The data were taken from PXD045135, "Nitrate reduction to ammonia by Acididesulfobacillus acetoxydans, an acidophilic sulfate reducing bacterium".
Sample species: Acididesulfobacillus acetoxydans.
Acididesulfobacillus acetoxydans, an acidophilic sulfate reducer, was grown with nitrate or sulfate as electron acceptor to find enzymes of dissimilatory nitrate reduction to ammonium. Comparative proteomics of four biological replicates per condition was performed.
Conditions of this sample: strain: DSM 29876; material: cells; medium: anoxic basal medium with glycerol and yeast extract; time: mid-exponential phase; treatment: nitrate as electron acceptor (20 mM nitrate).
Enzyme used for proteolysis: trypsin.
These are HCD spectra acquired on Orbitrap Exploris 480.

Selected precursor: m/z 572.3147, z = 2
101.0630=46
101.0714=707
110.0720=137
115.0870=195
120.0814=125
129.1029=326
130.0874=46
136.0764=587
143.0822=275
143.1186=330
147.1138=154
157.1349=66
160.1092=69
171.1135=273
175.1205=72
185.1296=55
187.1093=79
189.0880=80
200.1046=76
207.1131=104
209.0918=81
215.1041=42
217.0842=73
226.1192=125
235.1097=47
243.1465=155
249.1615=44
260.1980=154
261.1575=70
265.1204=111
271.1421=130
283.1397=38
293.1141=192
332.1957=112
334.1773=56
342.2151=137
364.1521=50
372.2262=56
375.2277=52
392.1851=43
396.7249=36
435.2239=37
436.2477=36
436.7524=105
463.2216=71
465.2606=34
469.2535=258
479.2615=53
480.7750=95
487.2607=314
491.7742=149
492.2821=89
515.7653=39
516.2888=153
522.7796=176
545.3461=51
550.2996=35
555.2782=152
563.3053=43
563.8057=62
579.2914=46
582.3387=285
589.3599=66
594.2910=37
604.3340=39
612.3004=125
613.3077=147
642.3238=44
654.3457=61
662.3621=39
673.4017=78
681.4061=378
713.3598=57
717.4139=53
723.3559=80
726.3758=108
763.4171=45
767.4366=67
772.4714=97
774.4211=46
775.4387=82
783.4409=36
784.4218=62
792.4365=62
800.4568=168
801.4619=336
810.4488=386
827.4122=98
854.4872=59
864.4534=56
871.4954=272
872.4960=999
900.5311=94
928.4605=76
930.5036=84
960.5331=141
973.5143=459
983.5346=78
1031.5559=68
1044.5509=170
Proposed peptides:
- VAYEVLHAGGK, confident, 99%
Modifications: none
Molecular formula: C52H82N14O15
Share of listed intensity explained: 39%
Bond coverage: 9 of 10
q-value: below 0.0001
From protein: DNA topoisomerase (ATP-hydrolyzing) (DEACI_2839, A0A8S0WH31)
Residues: 91-101
Species: Acididesulfobacillus acetoxydans
Order not shown by the fragments: none
Fragment matches: 147.1138 y1, 261.1575 y3, 332.1957 y4, 469.2535 y5, 582.3387 y6, 681.4061 y7, 810.4488 y8, 973.5143 y9, 487.2607 y9²⁺, 1044.5509 y10, 522.7796 y10²⁺, 171.1135 b2, 334.1773 b3, 463.2216 b4, 129.1029 y1-H2O, 130.0874 y1-NH3, 187.1093 y2-NH3, 243.1465 y3-H2O, 792.4365 y8-H2O, 396.7249 y8-H2O²⁺, 143.1186 a2, 435.2239 a4, 563.3053 precursor-H2O²⁺, 563.8057 precursor-NH3²⁺, 364.1521 int(AYE), 392.1851 int(YEV), 479.2615 int(EVLH), 110.0720 H immonium, 136.0764 Y immonium
Further peaks fit a co-eluting peptide: AAQPGQTIDIK (2+), giving 143.0822 b2, 260.1980 y2, 271.1421 b3, 375.2277 y3, 589.3599 y5, 717.4139 y6, 871.4954 y8